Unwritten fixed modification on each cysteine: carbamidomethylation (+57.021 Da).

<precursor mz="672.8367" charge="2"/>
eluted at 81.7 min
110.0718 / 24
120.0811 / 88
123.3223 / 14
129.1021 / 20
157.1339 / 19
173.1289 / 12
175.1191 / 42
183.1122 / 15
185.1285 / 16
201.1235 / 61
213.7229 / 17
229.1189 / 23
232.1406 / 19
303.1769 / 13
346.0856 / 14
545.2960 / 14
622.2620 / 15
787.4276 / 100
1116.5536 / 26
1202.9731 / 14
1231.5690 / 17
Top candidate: LDDDVIEEIAGR 0.99
Formula: C56H93N15O23; Theoretical neutral mass: 1343.6569 Da; Precursor error: +1.5 ppm; Stretches of unproven order: D3-V5, I6-E7, E8-I9
Fragment annotation:
y1: 175.1191
y2: 232.1406
y3: 303.1769
y5: 545.2960
y7: 787.4276
y10: 1116.5536
y11: 1231.5690
b2: 229.1189
a2: 201.1235
internal-IA-CO: 157.1339
internal-IA: 185.1285
internal-DDD: 346.0856

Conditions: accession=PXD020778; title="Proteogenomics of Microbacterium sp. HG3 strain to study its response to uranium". The sample was obtained from Microbacterium sp. The protease used was trypsin. Mass spectrometer used: Q Exactive HF.